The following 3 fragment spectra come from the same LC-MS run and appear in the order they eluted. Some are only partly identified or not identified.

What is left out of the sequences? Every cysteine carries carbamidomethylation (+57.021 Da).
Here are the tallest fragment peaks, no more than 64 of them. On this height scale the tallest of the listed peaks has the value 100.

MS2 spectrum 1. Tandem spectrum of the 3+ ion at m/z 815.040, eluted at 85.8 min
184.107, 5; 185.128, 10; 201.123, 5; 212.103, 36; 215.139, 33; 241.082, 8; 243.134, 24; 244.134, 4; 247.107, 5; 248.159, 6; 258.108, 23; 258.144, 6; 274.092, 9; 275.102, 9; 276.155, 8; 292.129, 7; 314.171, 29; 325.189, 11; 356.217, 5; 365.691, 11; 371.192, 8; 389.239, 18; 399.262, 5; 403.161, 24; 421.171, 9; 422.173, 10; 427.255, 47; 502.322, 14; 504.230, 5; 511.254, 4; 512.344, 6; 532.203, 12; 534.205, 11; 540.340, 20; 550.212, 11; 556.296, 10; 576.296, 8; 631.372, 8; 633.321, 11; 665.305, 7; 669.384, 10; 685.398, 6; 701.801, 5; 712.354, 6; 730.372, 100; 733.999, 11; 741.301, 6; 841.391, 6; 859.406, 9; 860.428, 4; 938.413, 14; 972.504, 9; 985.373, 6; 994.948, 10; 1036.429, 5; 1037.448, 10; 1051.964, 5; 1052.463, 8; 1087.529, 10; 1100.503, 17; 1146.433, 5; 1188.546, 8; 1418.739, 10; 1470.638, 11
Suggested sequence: LEPNLGEDDEDKDLEPGPSGTSK via the M+1 peak (0.75); alternatively LEPN[Deamidated]LGEDDEDKDLEPGPSGTSK (0.15)
A deamidated peptide is hard to tell from a heavier isotope of the unmodified one.
Neutral mass: 2442.098 Da (M+1 peak)
Fragment assignments, taking the likeliest candidate: a2 at 215.14, b2 at 243.13, PNL internal at 325.19, y8++ at 365.69, PNLGE internal at 511.25, y6 at 576.30, y7 at 633.32, y8-H2O at 712.35, y8 at 730.37, y21+++ at 734.00, y9-H2O at 841.39, y9 at 859.41, y18++ at 938.41, y10 at 972.50, y19++ at 994.95, y20++ at 1051.96, y20++ isotope at 1052.46, y11 at 1087.53, y21++ at 1100.50, b13 at 1470.64

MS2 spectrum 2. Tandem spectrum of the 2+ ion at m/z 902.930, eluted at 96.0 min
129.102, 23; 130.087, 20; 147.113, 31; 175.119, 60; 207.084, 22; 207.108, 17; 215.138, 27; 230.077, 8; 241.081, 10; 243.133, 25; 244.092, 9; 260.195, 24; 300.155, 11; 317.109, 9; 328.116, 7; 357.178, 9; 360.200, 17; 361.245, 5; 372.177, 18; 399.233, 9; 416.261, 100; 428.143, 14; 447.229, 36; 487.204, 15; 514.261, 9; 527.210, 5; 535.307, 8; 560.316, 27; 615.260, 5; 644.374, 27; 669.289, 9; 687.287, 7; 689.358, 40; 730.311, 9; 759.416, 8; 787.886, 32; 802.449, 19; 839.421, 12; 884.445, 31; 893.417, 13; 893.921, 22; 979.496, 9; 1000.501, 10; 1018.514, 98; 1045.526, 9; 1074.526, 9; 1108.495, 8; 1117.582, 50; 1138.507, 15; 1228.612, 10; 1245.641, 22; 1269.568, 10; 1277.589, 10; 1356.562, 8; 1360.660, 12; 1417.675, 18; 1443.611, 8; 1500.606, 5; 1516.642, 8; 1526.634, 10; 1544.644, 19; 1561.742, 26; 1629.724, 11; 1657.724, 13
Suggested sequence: IEGSGDQVDTLELSGGAR via the M+1 peak (0.90)
Chemical formula: C73H122N22O31 | Backbone bonds with an ion: 13 of 17 | Neutral mass: 1803.845 Da (M+1 peak)
Fragment assignments: y1 at 175.12, a2 at 215.14, b2 at 243.13, DQ internal at 244.09, b3 at 300.16, GSGD internal at 317.11, y4 at 360.20, y5 at 447.23, y6 at 560.32, b7-H2O at 669.29, b7 at 687.29, y7 at 689.36, y8 at 802.45, prec-NH3++ at 893.92, y10-H2O at 1000.50, y10 at 1018.51, y11 at 1117.58, y12-NH3 at 1228.61, y12 at 1245.64, y13 at 1360.66, y14 at 1417.68, y16 at 1561.74

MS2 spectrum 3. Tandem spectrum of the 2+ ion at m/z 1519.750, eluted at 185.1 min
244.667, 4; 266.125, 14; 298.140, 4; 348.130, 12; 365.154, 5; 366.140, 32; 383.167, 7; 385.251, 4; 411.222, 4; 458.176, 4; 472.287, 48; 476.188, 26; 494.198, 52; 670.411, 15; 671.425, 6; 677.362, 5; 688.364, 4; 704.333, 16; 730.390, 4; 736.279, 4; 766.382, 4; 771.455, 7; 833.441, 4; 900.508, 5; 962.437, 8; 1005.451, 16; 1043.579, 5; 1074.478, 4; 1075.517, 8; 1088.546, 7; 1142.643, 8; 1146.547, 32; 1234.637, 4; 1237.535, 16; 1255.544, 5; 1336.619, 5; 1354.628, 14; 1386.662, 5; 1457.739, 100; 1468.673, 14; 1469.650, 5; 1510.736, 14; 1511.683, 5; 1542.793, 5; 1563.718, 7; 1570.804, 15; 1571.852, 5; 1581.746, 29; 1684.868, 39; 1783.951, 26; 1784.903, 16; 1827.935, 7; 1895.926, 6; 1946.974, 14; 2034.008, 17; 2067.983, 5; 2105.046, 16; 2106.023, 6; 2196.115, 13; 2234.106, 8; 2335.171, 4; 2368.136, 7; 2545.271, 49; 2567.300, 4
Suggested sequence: [Acetyl]-ADHQPLTEASYVNLPTIALCNTDSPLR (0.99)
Chemical formula: C131H208N36O45S | Backbone bonds with an ion: 17 of 26 | Neutral mass: 3037.485 Da
Fragment assignments: HQ internal at 266.13, b3-H2O at 348.13, b3 at 366.14, y3 at 385.25, y4 at 472.29, b4-H2O at 476.19, b4 at 494.20, y6 at 688.36, b6 at 704.33, y8 at 962.44, b9 at 1005.45, b10-H2O at 1074.48, y9 at 1075.52, y10 at 1146.55, b11-H2O at 1237.54, b11 at 1255.54, b12-H2O at 1336.62, b12 at 1354.63, y13 at 1457.74, b13 at 1468.67, prec-H2O++ at 1510.74, b14-H2O at 1563.72, y14 at 1570.80, b14 at 1581.75, y15 at 1684.87, y16 at 1783.95, y17 at 1946.97, y18 at 2034.01, y19 at 2105.05, y20 at 2234.11, y21 at 2335.17, y23 at 2545.27

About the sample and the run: The sample was sourced from Homo sapiens. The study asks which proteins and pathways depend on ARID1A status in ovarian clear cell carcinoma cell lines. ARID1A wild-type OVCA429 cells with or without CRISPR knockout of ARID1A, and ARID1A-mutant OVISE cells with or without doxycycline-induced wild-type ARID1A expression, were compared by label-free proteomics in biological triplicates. Recorded for this sample: strain: OVISE; material: cultured cells; genotype: ARID1A mutant with tet-inducible wild-type ARID1A; treatment: doxycycline (ARID1A induction); dose: 1 µg/ml; time: 96 h; medium: RPMI 1640 with 10% fetal calf serum. Proteolytic enzyme: trypsin. Fragmented by HCD.